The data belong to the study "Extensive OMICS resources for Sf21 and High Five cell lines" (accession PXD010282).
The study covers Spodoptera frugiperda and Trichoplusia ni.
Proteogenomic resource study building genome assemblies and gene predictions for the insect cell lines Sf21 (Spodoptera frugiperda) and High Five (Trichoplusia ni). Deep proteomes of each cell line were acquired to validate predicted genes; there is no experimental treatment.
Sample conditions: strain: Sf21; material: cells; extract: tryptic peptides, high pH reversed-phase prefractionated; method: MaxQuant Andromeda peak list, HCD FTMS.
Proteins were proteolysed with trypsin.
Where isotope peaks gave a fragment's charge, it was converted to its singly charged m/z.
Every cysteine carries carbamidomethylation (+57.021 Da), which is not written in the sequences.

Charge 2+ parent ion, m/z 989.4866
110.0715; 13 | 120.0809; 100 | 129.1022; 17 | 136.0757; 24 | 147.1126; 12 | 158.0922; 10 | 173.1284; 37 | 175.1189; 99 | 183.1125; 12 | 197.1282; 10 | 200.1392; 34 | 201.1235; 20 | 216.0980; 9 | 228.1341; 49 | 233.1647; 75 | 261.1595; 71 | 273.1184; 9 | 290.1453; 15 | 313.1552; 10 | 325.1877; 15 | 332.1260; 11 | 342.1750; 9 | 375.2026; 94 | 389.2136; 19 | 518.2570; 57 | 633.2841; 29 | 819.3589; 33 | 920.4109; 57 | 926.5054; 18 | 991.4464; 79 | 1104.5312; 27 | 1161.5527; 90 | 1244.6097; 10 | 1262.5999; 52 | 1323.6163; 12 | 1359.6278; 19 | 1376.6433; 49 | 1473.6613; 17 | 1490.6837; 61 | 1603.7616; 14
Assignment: FLNLNNTGLATWDEVDR
ID confidence: 0.99
Monoisotopic mass: 1976.9592 Da; Error: -0.3 ppm; Share of listed intensity explained: 84%; Protein: Tubulin-specific chaperone cofactor E-like protein isoform X1 (LOC118267462, A0A9R0D240); Protein positions: 254-270; Taxon: Spodoptera frugiperda; Precursor neutral mass: 1976.959 Da; Residues the ladder does not order: F1-L2
Ion assignments: 120.0809 imm F, 175.1189 y1, 375.2026 b3, 1161.5527 y10, 991.4464 y8, 233.1647 a2, 261.1595 b2, 1490.6837 y13, 518.2570 y4, 920.4109 y7, 1262.5999 y11, 1376.6433 y12, 228.1341 int LN, 200.1392 int LN-CO, 819.3589 y6, 633.2841 y5, 1104.5312 y9, 389.2136 y3, 1359.6278 y12-NH3, 1473.6613 y13-NH3, 290.1453 y2, 1603.7616 y14, 158.0922 y1-NH3, 216.0980 int NT, 273.1184 y2-NH3, 342.1750 int NLN